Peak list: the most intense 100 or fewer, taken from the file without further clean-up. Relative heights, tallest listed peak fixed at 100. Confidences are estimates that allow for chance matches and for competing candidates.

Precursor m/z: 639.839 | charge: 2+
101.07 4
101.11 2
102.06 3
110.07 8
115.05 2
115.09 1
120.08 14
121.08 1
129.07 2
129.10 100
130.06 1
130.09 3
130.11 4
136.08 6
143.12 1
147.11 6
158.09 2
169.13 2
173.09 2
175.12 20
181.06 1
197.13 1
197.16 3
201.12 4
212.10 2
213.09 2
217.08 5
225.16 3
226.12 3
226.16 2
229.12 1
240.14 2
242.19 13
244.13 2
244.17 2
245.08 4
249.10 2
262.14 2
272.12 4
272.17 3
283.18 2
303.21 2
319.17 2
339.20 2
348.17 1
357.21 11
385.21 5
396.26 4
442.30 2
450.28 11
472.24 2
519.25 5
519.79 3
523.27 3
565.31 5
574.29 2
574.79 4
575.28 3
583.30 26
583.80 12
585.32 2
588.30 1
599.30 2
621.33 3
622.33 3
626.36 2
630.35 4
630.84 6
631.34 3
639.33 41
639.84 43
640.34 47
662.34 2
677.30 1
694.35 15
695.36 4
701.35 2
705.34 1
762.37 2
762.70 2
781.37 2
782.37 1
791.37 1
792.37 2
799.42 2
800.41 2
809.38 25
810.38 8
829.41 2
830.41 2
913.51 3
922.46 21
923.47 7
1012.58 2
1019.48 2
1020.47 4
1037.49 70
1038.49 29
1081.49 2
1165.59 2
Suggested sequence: LKDIDEDFKR
Conf.: very high
PTMs: none
Molecular formula: C56H91N15O19
Calculated monoisotopic mass: 1277.6616 Da
Share of listed intensity explained: 60%
Cleavages seen: 9 of 9
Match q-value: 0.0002
Source protein: Atlastin-2 (ATL2, Q8NHH9)
Position in protein: 313-322
Organism: Homo sapiens
Measured neutral mass: 1277.663 Da
Residues the ladder does not order: none
Marked peaks: 1037.49 y8 | 640.34 prec²⁺ iso1 | 639.84 prec²⁺ | 1038.49 y8 iso1 | 583.30 y9²⁺ | 809.38 y6 | 922.46 y7 | 175.12 y1 | 694.35 y5 | 120.08 imm(F) | 242.19 b2 | 583.80 y9²⁺ iso1 | 357.21 b3 | 450.28 y3 | 810.38 y6 iso1 | 923.47 y7 iso1 | 565.31 y4 | 519.25 y8²⁺ | 217.08 DE-CO internal | 695.36 y5 iso1 | 574.79 y9-NH3²⁺ | 1020.47 y8-NH3 | 245.08 DE internal | 201.12 DI-CO internal | 102.06 imm(E) | 225.16 b2-NH3 | 585.32 b5 | 574.29 y9-H2O²⁺ | 339.20 b3-H2O | 158.09 y1-NH3 | 1019.48 y8-H2O | 244.13 KD internal | 472.24 KDID internal | 1165.59 y9 | 303.21 y2 | 101.11 imm(K) | 121.08 imm(F) iso1 | 229.12 DI internal | 791.37 y6-H2O

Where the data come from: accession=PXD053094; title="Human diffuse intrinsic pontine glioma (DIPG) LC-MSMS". Organism(s): Homo sapiens. The study examines how H3.3K27M oncohistones drive CREB5/ID1 expression to sustain stem-like states in diffuse intrinsic pontine glioma cells, and how CREB5 cooperates with BRG1. Flag-tag immunoprecipitation coupled with mass spectrometry was used to identify interaction partners of a Flag-tagged bait, compared with an empty-vector control. Conditions of this sample: material: anti-Flag immunoprecipitate from whole-cell lysate; extract: Flag affinity pull-down, SDS-PAGE gel bands. The protease here was trypsin. Mass spectrometer: Q Exactive HF. Fragmentation method: HCD.